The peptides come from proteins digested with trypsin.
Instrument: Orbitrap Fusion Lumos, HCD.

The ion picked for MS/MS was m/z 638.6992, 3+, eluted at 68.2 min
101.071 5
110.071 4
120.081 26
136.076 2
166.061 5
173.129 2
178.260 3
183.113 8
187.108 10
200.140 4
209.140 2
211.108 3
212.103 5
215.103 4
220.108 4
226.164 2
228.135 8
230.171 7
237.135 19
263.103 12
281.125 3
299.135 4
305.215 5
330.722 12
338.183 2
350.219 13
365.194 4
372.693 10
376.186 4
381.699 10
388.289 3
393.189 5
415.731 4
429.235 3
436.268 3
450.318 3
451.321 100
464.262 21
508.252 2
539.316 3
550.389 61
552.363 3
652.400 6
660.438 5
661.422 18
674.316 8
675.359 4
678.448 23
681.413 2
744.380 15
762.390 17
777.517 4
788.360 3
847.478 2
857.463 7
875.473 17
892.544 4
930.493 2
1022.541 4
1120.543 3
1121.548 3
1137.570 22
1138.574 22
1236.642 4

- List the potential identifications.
  VHINPNSLFDVQVK(tmtpro) (prob. 99%)

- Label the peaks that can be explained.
  imm(Q)	101.07
imm(H)	110.07
imm(F)	120.08
int DV-CO	187.11
int IN-CO	200.14
a(2)	209.14
int NP	212.10
int DV	215.10
y(1)²⁺	226.16
int IN	228.14
b(2)	237.14
int FD	263.10
int PNS-H2O	281.13
int PNS	299.14
intact tag	305.22
b(6)²⁺	338.18
b(3)	350.22
int HIN	365.19
b(7)-H2O²⁺	372.69
int LFD	376.19
b(7)²⁺	381.70
b(8)-H2O²⁺	429.24
a(4)	436.27
y(1)	451.32
b(4)	464.26
y(2)	550.39
y(3)-H2O	660.44
y(3)-NH3	661.42
int PNSLFD	674.32
b(6)	675.36
y(3)	678.45
b(7)-H2O	744.38
b(7)	762.39
y(4)	777.52
a(8)	847.48
b(8)-H2O	857.46
b(8)	875.47
y(5)	892.54
b(9)	1022.54
b(10)-NH3	1120.54
b(10)-NH3 M+1	1121.55
b(10)	1137.57
b(10) M+1	1138.57
b(11)	1236.64

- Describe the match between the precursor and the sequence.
  The calculated m/z equals 638.6971; accordingly, the error equals +3.3 ppm.

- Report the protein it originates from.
  Glycogen phosphorylase, muscle form (Pygm, Q9WUB3), residues 556 to 569 (not unique: other genes encoding it, 1).